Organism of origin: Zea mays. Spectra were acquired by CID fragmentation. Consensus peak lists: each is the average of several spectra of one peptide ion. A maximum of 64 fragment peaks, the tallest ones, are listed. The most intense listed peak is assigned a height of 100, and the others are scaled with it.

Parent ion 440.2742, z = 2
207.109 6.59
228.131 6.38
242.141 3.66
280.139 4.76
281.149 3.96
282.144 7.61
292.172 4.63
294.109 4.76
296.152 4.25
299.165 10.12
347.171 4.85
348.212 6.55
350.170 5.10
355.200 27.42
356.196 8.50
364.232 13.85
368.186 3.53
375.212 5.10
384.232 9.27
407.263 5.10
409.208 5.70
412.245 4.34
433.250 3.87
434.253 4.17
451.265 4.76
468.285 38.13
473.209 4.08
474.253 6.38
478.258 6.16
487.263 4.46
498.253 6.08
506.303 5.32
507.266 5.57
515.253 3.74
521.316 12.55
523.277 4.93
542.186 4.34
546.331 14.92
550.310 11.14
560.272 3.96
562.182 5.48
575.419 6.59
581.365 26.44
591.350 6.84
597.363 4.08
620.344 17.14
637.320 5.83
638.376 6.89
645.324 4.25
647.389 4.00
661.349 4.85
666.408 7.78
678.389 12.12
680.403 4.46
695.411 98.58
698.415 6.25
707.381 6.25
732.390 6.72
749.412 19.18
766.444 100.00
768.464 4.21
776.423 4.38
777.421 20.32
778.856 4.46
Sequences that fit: {"LANLLHAK": 0.99}
Explained intensity: 56% | Bond coverage: 5 of 7 | Order taken from the database: H6-K8
Fragment assignments: 355.200 y3 | 468.285 y4 | 581.365 y5 | 695.411 y6 | 348.212 y6++ | 766.444 y7 | 299.165 b3 | 412.245 b4 | 451.265 y4-NH3 | 678.389 y6-NH3 | 749.412 y7-NH3 | 375.212 y7-NH3++ | 281.149 b3-H2O | 282.144 b3-NH3 | 228.131 int NL | 364.232 int LLH